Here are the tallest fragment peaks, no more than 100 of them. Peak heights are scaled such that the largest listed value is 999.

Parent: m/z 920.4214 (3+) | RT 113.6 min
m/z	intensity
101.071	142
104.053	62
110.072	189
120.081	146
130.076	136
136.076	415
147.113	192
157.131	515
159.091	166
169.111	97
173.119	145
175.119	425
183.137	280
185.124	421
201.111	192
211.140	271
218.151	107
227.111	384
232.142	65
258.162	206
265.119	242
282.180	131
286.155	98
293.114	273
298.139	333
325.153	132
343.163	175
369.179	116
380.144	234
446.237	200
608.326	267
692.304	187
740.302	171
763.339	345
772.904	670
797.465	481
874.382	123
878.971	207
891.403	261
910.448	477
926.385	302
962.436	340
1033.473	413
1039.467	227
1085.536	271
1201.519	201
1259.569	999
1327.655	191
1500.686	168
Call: WVYMDHNATTPLAPEAAQAMDEAAR (prob. 0.90)
PTMs: none
Calculated mass: 2758.2479 Da
Precursor mass error: -2.0 ppm
Share of listed intensity explained: 42%
Bonds covered: 9 of 24
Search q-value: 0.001
From protein: Selenocysteine lyase (SCLY, A0A8V1A7S2)
Residues: 46-70
Species: Gallus gallus
Labelled peaks: 175.119 y1, 446.237 y4, 692.304 y6, 763.339 y7, 891.403 y8, 962.436 y9, 1033.473 y10, 1259.569 y12, 286.155 b2, 1500.686 b13, 1201.519 b10-H2O, 258.162 a2, 282.180 int PLA, 298.139 int APE, 369.179 int APEA, 101.071 imm. Q, 104.053 imm. M, 110.072 imm. H, 136.076 imm. Y, 159.091 imm. W

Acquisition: Source species: Gallus gallus. Spleen homogenized in SDS buffer, FASP digestion with trypsin/LysC after TCEP reduction and MMTS alkylation; nanoAcquity UPLC RP-18 160 min gradient, Q Exactive, data-dependent top-12 MS/MS, label-free quantification. Experimental condition: strain: specific-pathogen-free White Leghorn; material: spleen; time: 4 days post-infection. Digested with trypsin. Tandem mass spectra were obtained on Q Exactive.